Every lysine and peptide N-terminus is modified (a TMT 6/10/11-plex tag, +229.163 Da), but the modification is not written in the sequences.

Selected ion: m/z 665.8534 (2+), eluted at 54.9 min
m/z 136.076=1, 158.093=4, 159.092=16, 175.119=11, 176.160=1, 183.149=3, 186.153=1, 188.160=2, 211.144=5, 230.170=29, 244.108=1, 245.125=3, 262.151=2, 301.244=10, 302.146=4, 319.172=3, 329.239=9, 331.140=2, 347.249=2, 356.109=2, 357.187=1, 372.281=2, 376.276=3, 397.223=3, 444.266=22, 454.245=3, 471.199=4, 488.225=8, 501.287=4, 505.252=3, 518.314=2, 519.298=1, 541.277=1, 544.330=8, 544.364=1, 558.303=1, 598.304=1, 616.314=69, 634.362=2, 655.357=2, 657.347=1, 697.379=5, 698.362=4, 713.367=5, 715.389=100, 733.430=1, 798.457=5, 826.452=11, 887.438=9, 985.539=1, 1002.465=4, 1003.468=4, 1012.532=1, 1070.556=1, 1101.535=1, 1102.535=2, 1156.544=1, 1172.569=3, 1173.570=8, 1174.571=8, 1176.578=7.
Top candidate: VDGDPLWGSR
Conf.: 0.99
Other candidates: none in contention
Elemental formula: C56[13C]4H92N15[15N]O18
Cleavages seen: 9 of 9
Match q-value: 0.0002
Precursor neutral mass: 1329.692 Da
Residues the ladder does not order: none
Assigned peaks:
m/z 158.093: y1-NH3
m/z 159.092: W immonium
m/z 175.119: y1
m/z 183.149: internal-PL-CO
m/z 211.144: internal-PL
m/z 230.170: tag ion
m/z 244.108: internal-WG
m/z 245.125: y2-NH3
m/z 262.151: y2
m/z 301.244: a1
m/z 302.146: y3-NH3
m/z 319.172: y3
m/z 329.239: b1
m/z 331.140: internal-WGS
m/z 397.223: internal-PLW
m/z 444.266: b2
m/z 454.245: internal-PLWG
m/z 488.225: y4-NH3
m/z 501.287: b3
m/z 505.252: y4
m/z 541.277: internal-PLWGS
m/z 598.304: b4-H2O
m/z 616.314: b4
m/z 697.379: y6-H2O
m/z 698.362: y6-NH3
m/z 713.367: b5
m/z 715.389: y6
m/z 798.457: a6
m/z 826.452: b6
m/z 887.438: y8
m/z 1002.465: y9
m/z 1003.468: y9 iso1
m/z 1012.532: b7

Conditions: Taxon: Drosophila melanogaster. Conditions of this sample: run type: fraction series; strain: w1118; material: thorax (skeletal muscle), male; mixed conditions: age 1 week and 8 weeks; fraction: 14. The enzyme used for digestion was trypsin. Instrument: Orbitrap Fusion, HCD.